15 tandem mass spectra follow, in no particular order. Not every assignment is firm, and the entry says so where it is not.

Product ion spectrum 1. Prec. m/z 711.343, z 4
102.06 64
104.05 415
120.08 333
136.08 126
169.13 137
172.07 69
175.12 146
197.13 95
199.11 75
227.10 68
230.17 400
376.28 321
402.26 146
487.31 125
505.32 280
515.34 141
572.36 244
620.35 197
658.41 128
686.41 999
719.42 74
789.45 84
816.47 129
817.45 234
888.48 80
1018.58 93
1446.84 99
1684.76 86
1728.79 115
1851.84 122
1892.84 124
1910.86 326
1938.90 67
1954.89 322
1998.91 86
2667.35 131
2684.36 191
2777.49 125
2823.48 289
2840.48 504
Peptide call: (+229.16)-ATIGNMAPEYGATMGFFPVDEK(+229.16) and a calcium ion in place of two protons (+37.947 Da), position not fixed by the fragments
Estimated confidence: 0.90
Peak assignments: 376.28 = y1; 505.32 = y2; 620.35 = y3; 719.42 = y4; 816.47 = y5; 1954.89 = y15; 402.26 = b2; 515.34 = b3; 572.36 = b4; 686.41 = b5; 817.45 = b6; 888.48 = b7; 487.31 = y2-H2O; 658.41 = a5; 789.45 = a6; 169.13 = int. PV-CO; 172.07 = int. GN; 197.13 = int. PV; 102.06 = immonium E; 104.05 = immonium M; 120.08 = immonium F; 136.08 = immonium Y; 230.17 = intact tag

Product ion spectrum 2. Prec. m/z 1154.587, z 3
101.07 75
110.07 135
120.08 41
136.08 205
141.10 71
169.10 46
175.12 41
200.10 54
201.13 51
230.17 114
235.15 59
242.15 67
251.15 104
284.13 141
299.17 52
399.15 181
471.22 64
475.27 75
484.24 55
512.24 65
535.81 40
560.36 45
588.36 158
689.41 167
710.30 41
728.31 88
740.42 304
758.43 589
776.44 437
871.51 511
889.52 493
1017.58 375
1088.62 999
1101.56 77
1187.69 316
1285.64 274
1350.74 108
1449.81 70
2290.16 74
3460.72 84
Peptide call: (+229.16)-TGSITSIQAVYVPADDLTDPSPATTFLHLDS
Estimated confidence: 0.90
Mods: a TMT 6/10/11-plex tag on the N-terminus | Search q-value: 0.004 | Order not shown by the fragments: T1-S3, Y11-D19, P20-S21, P22-L27, H28-S31
Peak assignments: 471.22 = y4; 1101.56 = y10; 1285.64 = y12; 475.27 = b3; 588.36 = b4; 689.41 = b5; 776.44 = b6; 889.52 = b7; 1017.58 = b8; 1088.62 = b9; 1187.69 = b10; 758.43 = b6-H2O; 871.51 = b7-H2O; 560.36 = a4; 141.10 = int. PA-CO; 169.10 = int. PA; 200.10 = int. QA; 201.13 = int. SI; 242.15 = int. IQ; 251.15 = int. LH; 284.13 = int. PAD; 299.17 = int. QAV; 399.15 = int. PADD; 512.24 = int. PADDL; 101.07 = immonium Q; 110.07 = immonium H; 120.08 = immonium F; 136.08 = immonium Y; 230.17 = intact tag

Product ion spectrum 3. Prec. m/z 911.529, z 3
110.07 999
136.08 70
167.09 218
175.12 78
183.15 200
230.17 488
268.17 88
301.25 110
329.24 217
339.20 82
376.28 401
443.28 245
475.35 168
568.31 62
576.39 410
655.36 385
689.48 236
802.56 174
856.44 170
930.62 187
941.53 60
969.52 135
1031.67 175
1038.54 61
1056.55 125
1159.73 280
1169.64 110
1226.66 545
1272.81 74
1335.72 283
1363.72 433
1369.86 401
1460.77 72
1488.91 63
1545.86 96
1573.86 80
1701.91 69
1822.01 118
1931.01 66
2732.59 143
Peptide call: (+229.16)-VNPN(+0.98)GSGISLGHPIGATGALITVK(+229.16)
Estimated confidence: 0.98
Mods: a TMT 6/10/11-plex tag on the N-terminus, deamidation on N4 and a TMT 6/10/11-plex tag on K24 | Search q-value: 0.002 | Order not shown by the fragments: P3-N4, G5-G7, G15-A16, G18-A19
Peak assignments: 376.28 = y1; 475.35 = y2; 576.39 = y3; 689.48 = y4; 802.56 = y5; 930.62 = y7; 1031.67 = y8; 1159.73 = y10; 1272.81 = y11; 1369.86 = y12; 329.24 = b1; 443.28 = b2; 655.36 = b4; 856.44 = b7; 969.52 = b8; 1056.55 = b9; 1169.64 = b10; 1226.66 = b11; 1363.72 = b12; 1460.77 = b13; 1573.86 = b14; 1701.91 = b16; 1931.01 = b19; 1488.91 = y13-H2O; 1038.54 = b9-H2O; 301.25 = a1; 941.53 = a8; 1335.72 = a12; 1545.86 = a14; 2732.59 = precursor; 268.17 = int. PIG; 339.20 = int. PIGA; 110.07 = immonium H; 230.17 = intact tag

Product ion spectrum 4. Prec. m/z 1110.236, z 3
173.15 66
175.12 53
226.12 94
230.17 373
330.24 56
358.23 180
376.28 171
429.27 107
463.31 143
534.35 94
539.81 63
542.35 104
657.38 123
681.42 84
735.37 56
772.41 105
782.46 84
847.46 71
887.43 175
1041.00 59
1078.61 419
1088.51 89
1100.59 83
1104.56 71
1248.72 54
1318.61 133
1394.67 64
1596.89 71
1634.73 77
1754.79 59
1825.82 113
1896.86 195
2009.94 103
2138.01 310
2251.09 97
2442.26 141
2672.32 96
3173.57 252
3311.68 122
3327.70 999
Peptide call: not identified

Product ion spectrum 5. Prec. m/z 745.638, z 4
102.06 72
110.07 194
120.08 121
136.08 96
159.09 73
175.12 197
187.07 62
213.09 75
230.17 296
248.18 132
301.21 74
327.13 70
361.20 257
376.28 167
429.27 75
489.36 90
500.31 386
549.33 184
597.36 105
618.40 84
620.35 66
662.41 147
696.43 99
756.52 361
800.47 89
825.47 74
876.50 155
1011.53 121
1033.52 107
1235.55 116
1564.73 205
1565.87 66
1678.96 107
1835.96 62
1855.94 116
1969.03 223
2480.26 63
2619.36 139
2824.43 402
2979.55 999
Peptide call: no peptide assigned

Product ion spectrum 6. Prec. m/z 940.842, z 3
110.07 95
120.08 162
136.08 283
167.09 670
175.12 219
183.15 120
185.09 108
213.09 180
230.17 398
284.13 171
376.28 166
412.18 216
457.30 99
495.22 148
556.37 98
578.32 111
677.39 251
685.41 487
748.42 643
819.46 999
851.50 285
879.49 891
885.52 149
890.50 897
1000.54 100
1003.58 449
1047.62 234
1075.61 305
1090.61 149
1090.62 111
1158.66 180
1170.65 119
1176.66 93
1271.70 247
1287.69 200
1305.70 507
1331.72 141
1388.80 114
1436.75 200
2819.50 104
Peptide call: (+229.16)-VQVEH(+57.02)PVTEMITGIDIVQEQIR
Estimated confidence: 0.90
Mods: a TMT 6/10/11-plex tag on the N-terminus and carbamidomethylation on H5 | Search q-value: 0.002 | Order not shown by the fragments: V1-Q2, P6-V7, G13-I14, I16-I21
Peak assignments: 175.12 = y1; 885.52 = y7; 1000.54 = y8; 1170.65 = y10; 1271.70 = y11; 457.30 = b2; 556.37 = b3; 685.41 = b4; 879.49 = b5; 1075.61 = b7; 1176.66 = b8; 1305.70 = b9; 1436.75 = b10; 1158.66 = b8-H2O; 1287.69 = b9-H2O; 851.50 = a5; 1047.62 = a7; 110.07 = immonium H; 230.17 = intact tag

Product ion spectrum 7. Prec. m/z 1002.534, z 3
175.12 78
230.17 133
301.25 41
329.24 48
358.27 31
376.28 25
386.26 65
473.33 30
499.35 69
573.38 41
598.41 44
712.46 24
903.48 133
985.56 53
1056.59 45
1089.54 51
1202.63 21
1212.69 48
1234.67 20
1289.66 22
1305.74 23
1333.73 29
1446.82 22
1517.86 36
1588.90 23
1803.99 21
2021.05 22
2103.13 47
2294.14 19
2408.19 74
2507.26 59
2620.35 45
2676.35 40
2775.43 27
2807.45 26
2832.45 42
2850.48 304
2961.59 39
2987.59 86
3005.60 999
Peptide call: unidentified

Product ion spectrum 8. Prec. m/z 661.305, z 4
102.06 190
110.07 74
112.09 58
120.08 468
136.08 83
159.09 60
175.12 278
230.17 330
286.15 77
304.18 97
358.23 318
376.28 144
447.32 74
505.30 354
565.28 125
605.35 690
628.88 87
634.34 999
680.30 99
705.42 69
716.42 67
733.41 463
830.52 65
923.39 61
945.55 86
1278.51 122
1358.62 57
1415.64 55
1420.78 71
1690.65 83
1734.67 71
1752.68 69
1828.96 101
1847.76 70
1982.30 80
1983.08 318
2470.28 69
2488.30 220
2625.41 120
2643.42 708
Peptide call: (+229.16)-QFEVLSTNGDTFLGGEDFDQR plus a potassium ion in place of a proton (+37.956 Da), site not determined
Estimated confidence: 0.40
Peak assignments: 175.12 = y1; 565.28 = y4; 680.30 = y5; 923.39 = y8; 358.23 = b1; 505.30 = b2; 634.34 = b3; 733.41 = b4; 1358.62 = b10; 286.15 = y2-NH3; 705.42 = a4; 102.06 = immonium E; 112.09 = immonium R-NH3; 120.08 = immonium F; 230.17 = intact tag

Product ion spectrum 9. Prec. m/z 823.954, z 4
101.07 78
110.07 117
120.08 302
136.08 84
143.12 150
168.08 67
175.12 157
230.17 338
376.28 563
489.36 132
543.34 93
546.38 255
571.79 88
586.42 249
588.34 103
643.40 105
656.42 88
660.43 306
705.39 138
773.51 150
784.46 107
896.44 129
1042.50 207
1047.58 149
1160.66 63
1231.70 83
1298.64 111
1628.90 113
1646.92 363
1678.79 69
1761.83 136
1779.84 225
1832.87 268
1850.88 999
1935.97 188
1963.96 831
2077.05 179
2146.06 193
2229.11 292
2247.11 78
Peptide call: (+229.16)-EIAIAETEMP(+15.99)GLMAIRDEFAAAQPLK(+229.16) via the M+3 peak
Estimated confidence: 0.35
Other candidates: (+229.16)-EIAIAETEM(+15.99)PGLMAIRDEFAAAQPLK(+229.16) via the M+3 peak (0.10); (+229.16)-EIAIAETEMPGLM(+15.99)AIRDEFAAAQPLK(+229.16) via the M+3 peak (0.10)
The doubt is over which residue is modified.
Peak assignments, taking the likeliest candidate: 376.28 = y1; 489.36 = y2; 586.42 = y3; 543.34 = b3; 656.42 = b4; 101.07 = immonium Q; 120.08 = immonium F; 230.17 = intact tag

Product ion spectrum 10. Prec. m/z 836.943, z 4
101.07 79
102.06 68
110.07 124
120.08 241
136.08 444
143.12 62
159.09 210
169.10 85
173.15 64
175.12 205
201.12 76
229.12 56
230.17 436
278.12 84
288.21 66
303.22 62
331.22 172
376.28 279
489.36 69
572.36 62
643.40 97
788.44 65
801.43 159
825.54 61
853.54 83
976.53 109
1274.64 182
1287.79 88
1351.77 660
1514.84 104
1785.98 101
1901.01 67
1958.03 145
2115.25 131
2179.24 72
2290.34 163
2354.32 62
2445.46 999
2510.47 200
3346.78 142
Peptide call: YNQLLRIEEDLGDIASYPGK(+229.16)GAFYNLR
Estimated confidence: 0.90
Mods: a TMT 6/10/11-plex tag on K20 | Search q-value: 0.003 | Order not shown by the fragments: Y1-N2, Q3-R6, I7-D10, I14-A15, P18-N25
Peak assignments: 175.12 = y1; 288.21 = y2; 1351.77 = y10; 1514.84 = y11; 801.43 = y12++; 1785.98 = y14; 1901.01 = y15; 1958.03 = y16; 278.12 = b2; 788.44 = b6; 1274.64 = b10; 101.07 = immonium Q; 102.06 = immonium E; 120.08 = immonium F; 136.08 = immonium Y; 230.17 = intact tag

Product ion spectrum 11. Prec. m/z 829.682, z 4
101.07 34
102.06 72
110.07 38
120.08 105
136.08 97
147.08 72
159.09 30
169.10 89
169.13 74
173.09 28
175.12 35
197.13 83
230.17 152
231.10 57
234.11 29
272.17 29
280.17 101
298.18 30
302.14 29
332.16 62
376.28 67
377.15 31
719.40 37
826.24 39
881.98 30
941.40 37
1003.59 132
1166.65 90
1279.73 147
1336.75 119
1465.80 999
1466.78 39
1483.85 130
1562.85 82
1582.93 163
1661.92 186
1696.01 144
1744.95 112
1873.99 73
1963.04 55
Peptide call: (+229.16)-K(+229.16)TAEDYLGEPVTEAVITVPAYFNDSQ
Estimated confidence: 0.90
Mods: a TMT 6/10/11-plex tag on the N-terminus and a TMT 6/10/11-plex tag on K1 | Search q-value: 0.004 | Order not shown by the fragments: K1-D5, E13-A14, V15-V18, P19-D24
Peak assignments: 147.08 = y1; 234.11 = y2; 941.40 = y8; 1003.59 = b5; 1166.65 = b6; 1279.73 = b7; 1336.75 = b8; 1465.80 = b9; 1562.85 = b10; 1661.92 = b11; 881.98 = b12++; 1963.04 = b14; 1744.95 = b12-H2O; 1873.99 = b13-H2O; 169.10 = int. PA; 169.13 = int. PV-CO; 173.09 = int. TA; 197.13 = int. PV; 231.10 = int. TE; 280.17 = int. PVT-H2O; 298.18 = int. PVT; 302.14 = int. TAE; 332.16 = int. PAY; 377.15 = int. FND; 101.07 = immonium Q; 102.06 = immonium E; 120.08 = immonium F; 136.08 = immonium Y; 230.17 = intact tag

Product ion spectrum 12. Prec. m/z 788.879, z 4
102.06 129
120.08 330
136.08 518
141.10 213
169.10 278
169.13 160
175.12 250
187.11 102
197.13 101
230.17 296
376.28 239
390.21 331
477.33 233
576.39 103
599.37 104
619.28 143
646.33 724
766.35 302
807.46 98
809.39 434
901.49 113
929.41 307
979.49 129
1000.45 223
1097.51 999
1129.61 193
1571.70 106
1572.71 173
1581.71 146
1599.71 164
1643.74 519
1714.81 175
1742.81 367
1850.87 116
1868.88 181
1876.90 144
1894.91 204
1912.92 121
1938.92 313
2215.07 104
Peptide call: (+229.16)-TAEDYLGEPVTEAVITVPAYFNDSQR with a calcium ion in place of two protons (+37.947 Da); the site is not settled
Estimated confidence: 0.90
Peak assignments: 175.12 = y1; 390.21 = y3; 619.28 = y5; 766.35 = y6; 929.41 = y7; 1000.45 = y8; 1097.51 = y9; 646.33 = b4; 809.39 = b5; 979.49 = b7; 1572.71 = b12; 1643.74 = b13; 1742.81 = b14; 1938.92 = b16-H2O; 1714.81 = a14; 141.10 = int. PA-CO; 169.10 = int. PA; 169.13 = int. PV-CO; 197.13 = int. PV; 102.06 = immonium E; 120.08 = immonium F; 136.08 = immonium Y; 230.17 = intact tag

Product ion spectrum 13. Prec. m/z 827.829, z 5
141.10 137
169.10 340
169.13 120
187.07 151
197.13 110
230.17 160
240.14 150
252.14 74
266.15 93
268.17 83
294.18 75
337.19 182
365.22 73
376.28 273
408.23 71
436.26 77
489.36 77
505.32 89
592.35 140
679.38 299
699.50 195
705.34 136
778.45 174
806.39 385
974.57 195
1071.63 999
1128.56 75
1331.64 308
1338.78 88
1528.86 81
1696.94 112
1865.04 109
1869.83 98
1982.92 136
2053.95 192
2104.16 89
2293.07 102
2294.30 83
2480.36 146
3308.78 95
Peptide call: (+229.16)-DSSWTPATANALC(+57.02)DGALAPAAPAPAPAPVAPPVVSSEK(+229.16) with a sodium ion in place of a proton (+21.982 Da) (unlocalised)
Estimated confidence: 0.40
Peak assignments: 376.28 = y1; 505.32 = y2; 592.35 = y3; 679.38 = y4; 778.45 = y5; 974.57 = y7; 1071.63 = y8; 1338.78 = y11; 705.34 = b4; 806.39 = b5; 1331.64 = b11; 1869.83 = b16; 1982.92 = b17; 2053.95 = b18; 2293.07 = b21; 1128.56 = b9-H2O; 141.10 = int. PA-CO; 169.10 = int. PA; 169.13 = int. PV-CO; 197.13 = int. PV; 240.14 = int. APA; 266.15 = int. PAP; 268.17 = int. APV; 294.18 = int. PPV; 337.19 = int. PAAP; 365.22 = int. PAPV; 408.23 = int. PAAPA; 436.26 = int. PAPVA; 230.17 = intact tag

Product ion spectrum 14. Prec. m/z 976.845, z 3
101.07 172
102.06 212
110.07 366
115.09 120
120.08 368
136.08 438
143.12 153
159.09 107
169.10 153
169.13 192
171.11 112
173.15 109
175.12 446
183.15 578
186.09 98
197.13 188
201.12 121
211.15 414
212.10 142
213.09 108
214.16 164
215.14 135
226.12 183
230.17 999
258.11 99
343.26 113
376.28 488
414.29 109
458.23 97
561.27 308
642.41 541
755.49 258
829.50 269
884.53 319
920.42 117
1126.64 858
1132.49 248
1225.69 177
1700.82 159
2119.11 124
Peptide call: (+229.16)-LALDLEANGVPIIGTSPDMIDAAEDR via the M+3 peak
Estimated confidence: 0.90
Mods: a TMT 6/10/11-plex tag on the N-terminus | Order not shown by the fragments: L3-D4, A7-G9, P11-S16, P17-D18, M19-D21, A22-D25
Peak assignments: 175.12 = y1; 561.27 = y5; 920.42 = y8; 1132.49 = y10; 1700.82 = y16; 343.26 = b1; 414.29 = b2; 642.41 = b4; 755.49 = b5; 884.53 = b6; 1126.64 = b9; 1225.69 = b10; 258.11 = int. DAA; 102.06 = immonium E; 230.17 = intact tag

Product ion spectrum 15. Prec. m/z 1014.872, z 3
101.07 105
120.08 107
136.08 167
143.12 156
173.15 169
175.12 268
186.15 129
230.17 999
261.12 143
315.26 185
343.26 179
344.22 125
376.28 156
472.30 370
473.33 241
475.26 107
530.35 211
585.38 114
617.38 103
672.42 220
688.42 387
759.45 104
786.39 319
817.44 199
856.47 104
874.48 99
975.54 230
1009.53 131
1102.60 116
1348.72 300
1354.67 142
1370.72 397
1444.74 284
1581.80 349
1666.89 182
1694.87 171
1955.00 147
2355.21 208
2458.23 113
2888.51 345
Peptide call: (+229.16)-IELSSSQQTEINLPYITADASGPK(+229.16) plus a sodium ion in place of a proton (+21.982 Da), site not determined
Estimated confidence: 0.90
Peak assignments: 376.28 = y1; 473.33 = y2; 530.35 = y3; 617.38 = y4; 688.42 = y5; 874.48 = y7; 975.54 = y8; 1348.72 = y11; 2458.23 = y21; 343.26 = b1; 472.30 = b2; 585.38 = b3; 672.42 = b4; 759.45 = b5; 1102.60 = b8; 1354.67 = b10; 1581.80 = b12; 1694.87 = b13; 1955.00 = b15; 2355.21 = b19; 856.47 = y7-H2O; 315.26 = a1; 1666.89 = a13; 261.12 = int. PY; 475.26 = int. PYIT; 101.07 = immonium Q; 136.08 = immonium Y; 230.17 = intact tag

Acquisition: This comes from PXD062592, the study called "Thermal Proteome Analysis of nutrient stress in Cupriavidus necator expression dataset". The sample was prepared from Cupriavidus necator H16. Protease used: trypsin. The instrument was Q Exactive. The software merged each recognised isotope cluster into one peak at charge 1.